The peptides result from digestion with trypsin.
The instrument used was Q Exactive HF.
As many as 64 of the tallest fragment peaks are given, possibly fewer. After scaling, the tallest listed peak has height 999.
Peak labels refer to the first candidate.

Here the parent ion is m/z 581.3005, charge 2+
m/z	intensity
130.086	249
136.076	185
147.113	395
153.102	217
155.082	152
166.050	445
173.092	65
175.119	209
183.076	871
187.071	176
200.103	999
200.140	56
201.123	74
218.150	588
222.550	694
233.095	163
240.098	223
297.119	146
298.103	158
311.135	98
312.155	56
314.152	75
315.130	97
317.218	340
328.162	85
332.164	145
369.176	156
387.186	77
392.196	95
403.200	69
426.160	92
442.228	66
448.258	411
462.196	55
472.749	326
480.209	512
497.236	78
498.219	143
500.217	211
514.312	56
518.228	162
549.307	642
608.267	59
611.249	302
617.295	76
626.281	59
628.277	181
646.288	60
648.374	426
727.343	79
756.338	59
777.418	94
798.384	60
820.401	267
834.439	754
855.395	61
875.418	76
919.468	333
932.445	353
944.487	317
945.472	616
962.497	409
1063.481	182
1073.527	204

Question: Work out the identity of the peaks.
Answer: 130.09 = y1-NH3, 147.11 = y1, 183.08 = b2-NH3, 187.07 = internal GE, 200.10 = b2, 200.14 = y2-H2O, 201.12 = y2-NH3, 218.15 = y2, 233.10 = internal TM, 297.12 = internal QGE-H2O, 311.14 = b3-NH3, 314.15 = internal VTM-H2O, 315.13 = internal QGE, 317.22 = y3, 328.16 = b3, 332.16 = internal VTM, 387.19 = internal GEVT, 403.20 = internal TMVA, 448.26 = y4, 472.75 = y9-H2O++, 549.31 = y5, 648.37 = y6, 777.42 = y7, 834.44 = y8, 944.49 = y9-H2O, 945.47 = y9-NH3, 962.50 = y9, 1073.53 = y10-NH3

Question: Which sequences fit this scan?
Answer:
* AQQGEVTMVAK: very high

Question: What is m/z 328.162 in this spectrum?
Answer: The peak at m/z 328.162 comes from b3, that is, the first 3 residues (AQQ), charge 1+.

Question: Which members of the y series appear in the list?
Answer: y1, y2, y3, y4, y5, y6, y7, y8 and y9.